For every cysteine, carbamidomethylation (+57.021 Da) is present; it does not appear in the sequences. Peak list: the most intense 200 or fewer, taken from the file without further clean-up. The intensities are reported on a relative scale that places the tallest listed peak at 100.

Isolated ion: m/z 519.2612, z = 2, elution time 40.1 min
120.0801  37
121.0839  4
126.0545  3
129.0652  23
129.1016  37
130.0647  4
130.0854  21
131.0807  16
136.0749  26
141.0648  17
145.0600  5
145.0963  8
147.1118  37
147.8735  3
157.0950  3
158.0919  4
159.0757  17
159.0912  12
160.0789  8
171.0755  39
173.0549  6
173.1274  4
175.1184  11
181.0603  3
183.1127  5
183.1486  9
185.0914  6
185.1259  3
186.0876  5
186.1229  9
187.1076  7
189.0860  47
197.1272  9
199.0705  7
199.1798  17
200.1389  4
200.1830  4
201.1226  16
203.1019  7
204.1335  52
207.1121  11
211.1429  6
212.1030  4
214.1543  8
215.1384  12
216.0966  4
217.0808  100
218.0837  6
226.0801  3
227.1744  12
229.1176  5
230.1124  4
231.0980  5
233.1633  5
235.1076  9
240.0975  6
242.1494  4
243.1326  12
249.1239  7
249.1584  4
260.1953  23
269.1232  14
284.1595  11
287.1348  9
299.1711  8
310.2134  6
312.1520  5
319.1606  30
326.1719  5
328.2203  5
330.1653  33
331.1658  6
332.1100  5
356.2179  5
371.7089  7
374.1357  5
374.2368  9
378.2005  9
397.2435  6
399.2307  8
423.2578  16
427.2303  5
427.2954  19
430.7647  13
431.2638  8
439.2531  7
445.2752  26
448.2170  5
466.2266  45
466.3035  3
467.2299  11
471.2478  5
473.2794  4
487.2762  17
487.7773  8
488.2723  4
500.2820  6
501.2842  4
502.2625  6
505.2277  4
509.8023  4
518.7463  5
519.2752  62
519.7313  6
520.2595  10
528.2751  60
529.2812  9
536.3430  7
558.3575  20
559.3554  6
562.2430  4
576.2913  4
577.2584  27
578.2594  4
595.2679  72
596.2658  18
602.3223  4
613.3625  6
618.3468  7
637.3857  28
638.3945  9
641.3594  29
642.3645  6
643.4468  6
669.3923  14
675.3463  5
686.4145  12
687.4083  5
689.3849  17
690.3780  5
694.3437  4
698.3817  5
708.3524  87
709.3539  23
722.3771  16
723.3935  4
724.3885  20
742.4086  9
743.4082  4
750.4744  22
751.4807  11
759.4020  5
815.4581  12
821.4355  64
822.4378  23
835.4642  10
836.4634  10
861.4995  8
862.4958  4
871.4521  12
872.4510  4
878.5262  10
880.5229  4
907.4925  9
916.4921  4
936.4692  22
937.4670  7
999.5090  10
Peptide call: TDLLEFDGK
Reliability: very strong
Other contenders: -
Modified residues: none | Elemental formula: C46H72N10O17 | Calculated mass: 1036.5077 Da | Mass error: +0.2 ppm | Intensity explained: 45% | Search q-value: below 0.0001 | Protein: PolyA-specific ribonuclease subunit panl-2 (panl-2, P53015) | Residues: 920-928 | Species: Caenorhabditis elegans | Precursor neutral mass: 1036.508 Da
Fragment annotation: 217.0808: b2, 708.3524: y6, 595.2679: y5, 821.4355: y7, 204.1335: y2, 189.0860: a2, 466.2266: y4, 120.0801: imm. F, 129.1016: y1-H2O, 147.1118: y1, 330.1653: b3, 319.1606: y3, 577.2584: y5-H2O, 822.4378: y7 M+1, 709.3539: y6 M+1, 936.4692: y8, 130.0854: y1-NH3, 596.2658: y5 M+1, 199.1798: internal LL-CO, 201.1226: internal DL-CO, 243.1326: internal LE, 227.1744: internal LL, 215.1384: internal LE-CO, 467.2299: y4 M+1, 186.1229: y2-H2O, 937.4670: y8 M+1, 187.1076: y2-NH3, 199.0705: b2-H2O, 218.0837: b2 M+1, 173.0549: internal DG, 331.1658: b3 M+1, 229.1176: internal DL, 145.0600: internal DG-CO, 448.2170: y4-H2O, 312.1520: b3-H2O, 356.2179: internal LLE, 505.2277: internal LEFD, 200.1830: internal LL-CO M+1, 121.0839: imm. F M+1, 578.2594: y5-H2O M+1

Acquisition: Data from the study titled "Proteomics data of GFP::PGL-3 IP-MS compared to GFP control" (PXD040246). Sampled organism(s): Caenorhabditis elegans. Experimental condition: material: embryos; treatment: heat stress (26 °C); extract: GFP-Trap immunoprecipitation. Proteins were proteolysed with trypsin. Recorded with HCD fragmentation (instrument: Orbitrap Exploris 480).